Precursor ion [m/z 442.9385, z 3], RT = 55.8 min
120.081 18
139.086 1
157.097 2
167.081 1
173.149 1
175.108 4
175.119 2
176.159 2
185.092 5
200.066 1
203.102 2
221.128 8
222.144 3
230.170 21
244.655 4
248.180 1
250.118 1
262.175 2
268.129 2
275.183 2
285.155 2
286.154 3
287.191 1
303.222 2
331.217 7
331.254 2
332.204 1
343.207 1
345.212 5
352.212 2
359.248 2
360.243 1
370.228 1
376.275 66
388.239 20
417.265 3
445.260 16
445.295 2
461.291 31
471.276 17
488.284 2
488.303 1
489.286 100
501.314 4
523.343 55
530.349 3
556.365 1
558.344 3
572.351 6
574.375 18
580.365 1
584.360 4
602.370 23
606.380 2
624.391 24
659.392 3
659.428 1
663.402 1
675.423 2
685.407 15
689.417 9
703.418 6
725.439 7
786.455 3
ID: (tmt)-TGTITTFK(tmt) (confident)
Modifications: a TMT 6/10/11-plex tag on the N-terminus and a TMT 6/10/11-plex tag on K8; Chemical formula: C55[13C]8H105N11[15N]2O17; Calculated monoisotopic mass: 1325.7960 Da; Precursor error: -1.8 ppm; Matched intensity: 81%; Protein match: Eukaryotic translation elongation factor 2 (eEF2, P13060); Protein positions: 468-475; Organism: Drosophila melanogaster; Measured neutral mass: 1325.794 Da; Order not fixed by the main ion series: none
Peak labels: {"immonium F": 120.081, "TT-CO internal": 175.108, "TT-H2O internal": 185.092, "TT internal": 203.102, "tag ion": 230.170, "y(2)++": 262.175, "a(1)": 303.222, "b(1)": 331.217, "y(1)-NH3": 359.248, "a(2)": 360.243, "b(2)-H2O": 370.228, "y(1)": 376.275, "b(2)": 388.239, "a(3)": 461.291, "b(3)-H2O": 471.276, "b(3)": 489.286, "y(2)": 523.343, "a(4)": 574.375, "b(4)-H2O": 584.360, "b(4)": 602.370, "y(3)-H2O": 606.380, "y(3)": 624.391, "a(5)": 675.423, "b(5)-H2O": 685.407, "b(5)": 703.418, "y(4)": 725.439, "b(6)-H2O": 786.455}

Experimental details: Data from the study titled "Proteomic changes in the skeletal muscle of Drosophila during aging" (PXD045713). Sample from Drosophila melanogaster. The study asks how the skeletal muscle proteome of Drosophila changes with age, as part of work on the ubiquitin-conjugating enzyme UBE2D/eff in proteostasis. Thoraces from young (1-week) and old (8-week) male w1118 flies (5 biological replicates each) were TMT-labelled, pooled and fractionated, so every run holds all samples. Proteins were digested with trypsin. Tandem mass spectra were obtained on Orbitrap Fusion by means of HCD fragmentation.